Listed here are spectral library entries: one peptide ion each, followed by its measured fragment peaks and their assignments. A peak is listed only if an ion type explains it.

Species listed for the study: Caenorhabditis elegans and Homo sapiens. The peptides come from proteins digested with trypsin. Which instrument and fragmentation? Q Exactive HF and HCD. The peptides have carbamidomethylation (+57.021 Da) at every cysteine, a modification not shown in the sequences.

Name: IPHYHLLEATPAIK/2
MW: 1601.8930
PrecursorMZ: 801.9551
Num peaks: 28
129.102 66 y1-18
130.087 43 y1-17
136.076 17 imm. Y
147.113 81 y1
169.097 58 internal PA
171.114 18 internal TP-28
183.149 16 a2
199.108 21 internal TP
235.120 54 internal PH
260.197 45 y2
273.135 34 internal HY-28
282.182 23 internal PAI
301.129 55 internal HY
330.192 29 b3-18
348.203 39 b3
428.287 100 y4
579.314 20 b10-18^2
648.332 22 b5
696.886 46 y12^2
745.416 43 y13^2
761.405 25 b6
842.501 26 y8
955.584 27 y9
1074.584 20 b9
1092.642 41 y10
1157.608 17 b10-18
1255.708 26 y11
1343.706 15 b12
Chance of being right: 99%